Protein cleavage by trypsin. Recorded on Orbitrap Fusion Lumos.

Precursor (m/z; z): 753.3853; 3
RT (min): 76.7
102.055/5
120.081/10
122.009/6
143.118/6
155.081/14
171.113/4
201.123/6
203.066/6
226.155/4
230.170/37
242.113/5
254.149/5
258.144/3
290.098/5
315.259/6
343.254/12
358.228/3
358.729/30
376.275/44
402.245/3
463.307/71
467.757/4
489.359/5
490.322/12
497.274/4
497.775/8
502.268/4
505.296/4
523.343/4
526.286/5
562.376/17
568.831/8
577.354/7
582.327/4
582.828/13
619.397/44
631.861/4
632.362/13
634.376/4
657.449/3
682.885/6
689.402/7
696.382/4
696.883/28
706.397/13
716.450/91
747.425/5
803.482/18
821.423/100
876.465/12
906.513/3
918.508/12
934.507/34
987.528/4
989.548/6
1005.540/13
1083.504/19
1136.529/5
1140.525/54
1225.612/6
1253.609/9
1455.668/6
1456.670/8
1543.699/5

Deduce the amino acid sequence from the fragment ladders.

Neutral mass 2257.134 Da (precursor m/z 753.3853, 3+).

y ions: C-terminus first, starting mass water plus a proton (19.018):
y1 376.275: +357.257 = K(+229.16)
y2 463.307: +87.032 = S
y3 562.376: +99.069 = V
y4 619.397: +57.021 = G
y5 716.450: +97.053 = P
y6 803.482: +87.032 = S
y7 918.508: +115.026 = D
y8 1005.540: +87.032 = S
Intact peptide (MH+) less the final y ion: 1252.60 = a gap, not read here

b series from the N-terminal end, starting value H+ (1.007):
b1 343.254: +342.247 = L/I with the terminal +229.16
b2 490.322: +147.068 = F
b3 577.354: +87.032 = S
b4 706.397: +129.043 = E
b5 821.423: +115.026 = maybe D
b6 934.507: +113.084 = L/I
b7 1083.504: +148.997 = C(+45.99)
b8 1140.525: +57.021 = G
b9 1253.609: +113.084 = L/I
b11 1455.668: +202.059 = a mass that would fit A + M, or D + S

Combined: (tmt)-LFSE<gap 115.026>LC(mmts)GLSDSPGVSK(tmt). These steps give only the mass of each gap. L = Leu or Ile.

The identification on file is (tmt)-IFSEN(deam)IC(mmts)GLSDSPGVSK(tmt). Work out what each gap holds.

115.026 = N(deam) (calculated 115.027)
Peptide mass: 2257.138 Da (calculated).

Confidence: secure, 99%
Identified fragments:
b5 821.423
y5 716.450
y2 463.307
b8 1140.525
y4 619.397
y1 376.275
whole tag 230.170
b6 934.507
y5^2 358.729
b7 1083.504
y6 803.482
y3 562.376
int(PG) 155.081
y8 1005.540
b4 706.397
b1 343.254
y7 918.508
b2 490.322
imm F 120.081
b9 1253.609
b11+i 1456.670
b3 577.354
b11 1455.668
int(LS) 201.123
a1 315.259
int(SD) 203.066
a9 1225.612
int(GL-28) 143.118
imm E 102.055
int(PGV) 254.149
int(SDS) 290.098
int(SPG) 242.113
int(GL) 171.113
y8-18 987.528
a6 906.513
int(GLS) 258.144
y6^2 402.245